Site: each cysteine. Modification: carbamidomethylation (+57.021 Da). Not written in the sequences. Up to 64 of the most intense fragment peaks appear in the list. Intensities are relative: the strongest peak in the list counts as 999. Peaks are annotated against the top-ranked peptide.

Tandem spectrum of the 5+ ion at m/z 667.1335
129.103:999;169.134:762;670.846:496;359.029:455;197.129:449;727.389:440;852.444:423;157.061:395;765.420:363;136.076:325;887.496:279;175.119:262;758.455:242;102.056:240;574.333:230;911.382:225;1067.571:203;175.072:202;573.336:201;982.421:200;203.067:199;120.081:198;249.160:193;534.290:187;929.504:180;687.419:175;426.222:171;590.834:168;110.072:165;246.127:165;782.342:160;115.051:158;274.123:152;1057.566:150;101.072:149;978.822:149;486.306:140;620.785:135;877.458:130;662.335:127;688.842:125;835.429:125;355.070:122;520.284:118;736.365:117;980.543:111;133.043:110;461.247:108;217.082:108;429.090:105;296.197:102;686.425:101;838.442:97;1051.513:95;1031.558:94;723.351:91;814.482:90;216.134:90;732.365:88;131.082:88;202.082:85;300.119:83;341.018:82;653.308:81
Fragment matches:
175.119: y1
426.222: y3
765.420: y6
852.444: y7
980.543: y8
1067.571: y9
534.290: y9 2+
590.834: y10 2+
670.846: y11 2+
727.389: y12 2+
877.458: y15 2+
203.067: b2
300.119: b3
662.335: y11-NH3 2+
175.072: a2
296.197: internal PVV
102.056: imm(E)
110.072: imm(H)
133.043: imm(C(cam))
136.076: imm(Y)
Top candidate: SDPVVSYRETVSEESNVLCLSKSPNKHNR (0.90)
Mods: only the fixed ones; Molecular formula: C139H227N43O50S; Monoisotopic mass: 3330.6263 Da; Explained intensity: 35%; Cleavages seen: 12 of 28; Protein match: Elongation factor 2 (EEF2, P13639); Position in protein: 573-601; Species: Homo sapiens

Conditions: Species: Homo sapiens. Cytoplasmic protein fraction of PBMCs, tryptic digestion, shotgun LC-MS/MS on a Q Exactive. Recorded for this sample: material: peripheral blood mononuclear cells; treatment: inflammatory stimulation; extract: cytoplasmic protein fraction; method: Q Exactive, shotgun LC-MS/MS. Enzyme used for proteolysis: trypsin. Method used for fragmentation: HCD.